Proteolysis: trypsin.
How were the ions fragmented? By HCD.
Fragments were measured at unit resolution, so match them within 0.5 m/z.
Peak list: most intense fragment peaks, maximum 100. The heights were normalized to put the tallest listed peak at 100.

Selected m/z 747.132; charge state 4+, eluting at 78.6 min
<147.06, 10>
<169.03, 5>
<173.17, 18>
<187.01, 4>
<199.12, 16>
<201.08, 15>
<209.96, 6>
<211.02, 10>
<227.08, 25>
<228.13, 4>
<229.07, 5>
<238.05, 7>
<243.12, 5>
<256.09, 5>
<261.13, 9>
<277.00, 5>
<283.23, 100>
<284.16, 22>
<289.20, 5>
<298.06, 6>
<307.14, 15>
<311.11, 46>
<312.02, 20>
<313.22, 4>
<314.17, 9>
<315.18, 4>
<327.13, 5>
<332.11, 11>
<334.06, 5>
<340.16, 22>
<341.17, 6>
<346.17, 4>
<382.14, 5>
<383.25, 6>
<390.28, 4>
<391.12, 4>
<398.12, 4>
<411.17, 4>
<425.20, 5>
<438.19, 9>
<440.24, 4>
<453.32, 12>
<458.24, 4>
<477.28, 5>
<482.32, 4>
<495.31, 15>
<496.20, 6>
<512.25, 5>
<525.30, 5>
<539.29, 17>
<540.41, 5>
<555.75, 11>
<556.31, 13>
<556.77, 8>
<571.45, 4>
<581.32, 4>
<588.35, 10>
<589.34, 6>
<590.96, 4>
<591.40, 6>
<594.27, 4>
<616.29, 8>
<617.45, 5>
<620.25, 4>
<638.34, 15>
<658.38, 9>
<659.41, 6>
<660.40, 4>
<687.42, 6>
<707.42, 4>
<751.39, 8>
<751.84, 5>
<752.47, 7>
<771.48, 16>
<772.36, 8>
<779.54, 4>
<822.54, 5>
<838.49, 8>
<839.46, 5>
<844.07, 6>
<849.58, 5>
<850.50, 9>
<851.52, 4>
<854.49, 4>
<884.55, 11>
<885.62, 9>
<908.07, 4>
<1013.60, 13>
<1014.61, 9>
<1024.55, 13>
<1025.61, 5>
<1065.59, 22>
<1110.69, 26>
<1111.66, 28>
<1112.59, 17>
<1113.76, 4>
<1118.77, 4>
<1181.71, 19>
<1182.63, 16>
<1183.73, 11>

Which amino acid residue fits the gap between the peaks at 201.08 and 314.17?
Measured gap 113.09 versus residue mass 113.08: a match to leucine or isoleucine (L/I).

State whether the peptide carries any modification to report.
Reportable modification: yes; carbamidomethylation on C25.

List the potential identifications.
SLIYSVKPDKVNNLDQFGESIVTMC(+57.02)K (99%)

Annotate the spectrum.
b19-H2O^2 1065.59, a2 173.17, y4 539.29, y2 307.14, b2 201.08, y5 638.34, y9 1024.55, y1 147.06, y3 438.19, b3 314.17, y6 751.39, y7 838.49, b15^2 844.07, y2-H2O 289.20, y9 isotope 1025.61, y4 isotope 540.41, b4 477.28, b16^2 908.07

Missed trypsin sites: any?
The peptide has 1, after K10.

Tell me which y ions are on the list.
y1, y2, y3, y4, y5, y6, y7 and y9.

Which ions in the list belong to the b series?
b2, b3, b4, b15 and b16.